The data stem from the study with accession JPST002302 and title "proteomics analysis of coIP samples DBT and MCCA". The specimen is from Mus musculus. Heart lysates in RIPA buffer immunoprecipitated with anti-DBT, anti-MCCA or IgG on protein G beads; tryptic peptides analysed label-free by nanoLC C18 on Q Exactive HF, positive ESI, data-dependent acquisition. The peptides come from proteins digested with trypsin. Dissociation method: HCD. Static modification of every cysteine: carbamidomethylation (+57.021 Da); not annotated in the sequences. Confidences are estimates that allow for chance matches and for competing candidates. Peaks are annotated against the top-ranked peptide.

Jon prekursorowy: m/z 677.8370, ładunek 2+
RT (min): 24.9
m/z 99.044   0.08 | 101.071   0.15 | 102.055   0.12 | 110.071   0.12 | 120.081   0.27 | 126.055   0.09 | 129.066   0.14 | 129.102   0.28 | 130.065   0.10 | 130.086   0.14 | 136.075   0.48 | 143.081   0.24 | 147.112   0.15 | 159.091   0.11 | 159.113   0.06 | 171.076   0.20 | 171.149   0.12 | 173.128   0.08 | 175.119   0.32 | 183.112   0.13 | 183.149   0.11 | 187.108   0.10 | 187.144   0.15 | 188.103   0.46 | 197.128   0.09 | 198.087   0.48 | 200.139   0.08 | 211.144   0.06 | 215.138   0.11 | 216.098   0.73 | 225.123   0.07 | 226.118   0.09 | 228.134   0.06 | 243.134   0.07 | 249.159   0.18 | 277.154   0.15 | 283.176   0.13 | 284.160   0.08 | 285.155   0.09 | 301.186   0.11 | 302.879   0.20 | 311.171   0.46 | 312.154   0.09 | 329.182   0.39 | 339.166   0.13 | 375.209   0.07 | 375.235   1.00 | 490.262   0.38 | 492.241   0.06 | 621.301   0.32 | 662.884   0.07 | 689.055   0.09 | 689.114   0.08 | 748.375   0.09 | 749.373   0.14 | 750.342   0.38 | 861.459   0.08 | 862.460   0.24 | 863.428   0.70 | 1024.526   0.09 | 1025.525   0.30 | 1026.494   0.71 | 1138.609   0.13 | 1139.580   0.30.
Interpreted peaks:
y3	375.235
b2	216.098
y8	1026.494
y7	863.428
b2-H2O	198.087
imm(Y)	136.075
b3-H2O	311.171
a2	188.103
b3	329.182
y4	490.262
y6	750.342
y5	621.301
y1	175.119
y9	1139.580
internal LY-CO	249.159
internal TL-CO	187.144
internal LY	277.154
imm(E)	102.055
a3	301.186
internal TL	215.138
b3-NH3	312.154
internal TL-H2O	197.128
internal LE-H2O	225.123
internal LE	243.134
b4	492.241
Putative IDs:
- NTLYLEMS[Formyl]SLR (confidence 0.75)
- NTLYLEMSS[Formyl]LR (confidence 0.10)
The peaks do not settle the modification site.